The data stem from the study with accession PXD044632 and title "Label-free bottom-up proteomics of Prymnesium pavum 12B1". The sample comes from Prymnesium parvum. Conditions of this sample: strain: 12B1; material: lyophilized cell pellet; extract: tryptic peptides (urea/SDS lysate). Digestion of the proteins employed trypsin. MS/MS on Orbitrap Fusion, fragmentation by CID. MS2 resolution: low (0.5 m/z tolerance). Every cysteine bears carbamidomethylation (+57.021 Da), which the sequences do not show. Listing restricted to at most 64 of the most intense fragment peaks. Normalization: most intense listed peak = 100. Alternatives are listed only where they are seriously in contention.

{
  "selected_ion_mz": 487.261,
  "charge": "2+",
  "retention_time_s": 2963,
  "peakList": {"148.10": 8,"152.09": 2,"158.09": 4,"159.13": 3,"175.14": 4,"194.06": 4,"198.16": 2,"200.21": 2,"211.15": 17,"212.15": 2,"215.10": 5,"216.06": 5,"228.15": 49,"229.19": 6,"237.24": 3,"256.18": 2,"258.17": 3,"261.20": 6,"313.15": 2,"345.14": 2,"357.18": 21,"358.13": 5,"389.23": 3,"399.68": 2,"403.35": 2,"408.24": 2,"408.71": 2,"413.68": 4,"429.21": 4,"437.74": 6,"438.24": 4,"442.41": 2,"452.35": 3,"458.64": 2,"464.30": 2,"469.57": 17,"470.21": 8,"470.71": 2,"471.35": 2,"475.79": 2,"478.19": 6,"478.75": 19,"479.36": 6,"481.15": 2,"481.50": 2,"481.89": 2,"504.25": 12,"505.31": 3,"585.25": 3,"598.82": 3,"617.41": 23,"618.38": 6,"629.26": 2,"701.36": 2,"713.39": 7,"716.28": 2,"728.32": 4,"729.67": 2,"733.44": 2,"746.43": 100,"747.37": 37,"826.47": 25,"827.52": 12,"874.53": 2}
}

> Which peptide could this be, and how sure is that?
- VQELDKLE (99%)

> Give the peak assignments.
- y6, 746.43
- b2, 228.15
- y6+i, 747.37
- b7, 826.47
- y5, 617.41
- b3, 357.18
- b2-NH3, 211.15
- b7+i, 827.52
- y4, 504.25
- y1, 148.10
- b4, 470.21
- b6, 713.39
- y5+i, 618.38
- y7^2, 437.74
- y2, 261.20
- b3+i, 358.13
- y6-H2O, 728.32
- b4-H2O, 452.35
- b5, 585.25
- y4+i, 505.31
- y3, 389.23
- a2, 200.21

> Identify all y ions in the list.
y1, y2, y3, y4, y5, y6 and y7.

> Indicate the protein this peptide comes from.
AP complex subunit sigma (AB1Y20_013845, A0AB34IGN4), residues 135 to 142.

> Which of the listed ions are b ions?
b2, b3, b4, b5, b6 and b7.